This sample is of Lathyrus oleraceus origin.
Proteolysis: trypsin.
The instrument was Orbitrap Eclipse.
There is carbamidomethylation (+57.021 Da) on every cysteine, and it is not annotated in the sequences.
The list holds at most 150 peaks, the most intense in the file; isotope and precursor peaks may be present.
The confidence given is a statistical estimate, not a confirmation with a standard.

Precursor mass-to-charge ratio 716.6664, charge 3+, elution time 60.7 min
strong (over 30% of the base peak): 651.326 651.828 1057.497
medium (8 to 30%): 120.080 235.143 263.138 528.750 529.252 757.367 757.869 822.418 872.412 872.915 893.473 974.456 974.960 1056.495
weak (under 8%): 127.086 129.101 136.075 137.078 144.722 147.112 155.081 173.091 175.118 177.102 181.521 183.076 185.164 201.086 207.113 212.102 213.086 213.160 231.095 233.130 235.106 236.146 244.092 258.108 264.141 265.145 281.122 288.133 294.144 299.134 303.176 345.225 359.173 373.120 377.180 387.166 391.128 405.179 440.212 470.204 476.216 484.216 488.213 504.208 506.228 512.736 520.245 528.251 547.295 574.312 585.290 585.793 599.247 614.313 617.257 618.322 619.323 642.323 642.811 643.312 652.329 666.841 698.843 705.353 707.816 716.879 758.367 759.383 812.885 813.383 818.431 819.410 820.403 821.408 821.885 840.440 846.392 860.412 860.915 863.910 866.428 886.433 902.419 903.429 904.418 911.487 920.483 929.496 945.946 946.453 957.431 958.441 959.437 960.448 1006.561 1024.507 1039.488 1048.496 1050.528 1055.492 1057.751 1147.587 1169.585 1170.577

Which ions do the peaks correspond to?
651.33	y12++
651.83	y12++ 13C
872.92	y16++ 13C
872.41	y16++
757.37	y14++
974.96	y18++ 13C
120.08	immonium F
757.87	y14++ 13C
974.46	y18++
488.21	b5-H2O
183.08	b2-H2O
175.12	y1
173.09	a2
345.23	y3
818.43	y8
821.89	y15++
642.81	y12-NH3++
705.35	y7
946.45	y17++ 13C
652.33	y12++ 13C2
758.37	y14++ 13C2
484.22	DPRD internal
258.11	b3
945.95	y17++
813.38	y15-NH3++
377.18	a4
1048.50	y10
812.89	y15-H2O++
642.32	y12-H2O++
201.09	b2
617.26	b6-H2O
506.23	b5
643.31	y12-NH3++ 13C
405.18	b4
387.17	b4-H2O
213.09	PD internal
618.32	y6

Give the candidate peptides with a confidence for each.
EAGFTEPDPRDDLSGTDVAR
Confidence in the match: very high, 99%

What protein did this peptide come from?
Bifunctional aspartokinase/homoserine dehydrogenase 1 (KIW84_071920, A0A9D4ZWH6, Pisum sativum), residues 756 to 775.

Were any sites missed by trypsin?
Total missed: 1 (after R10).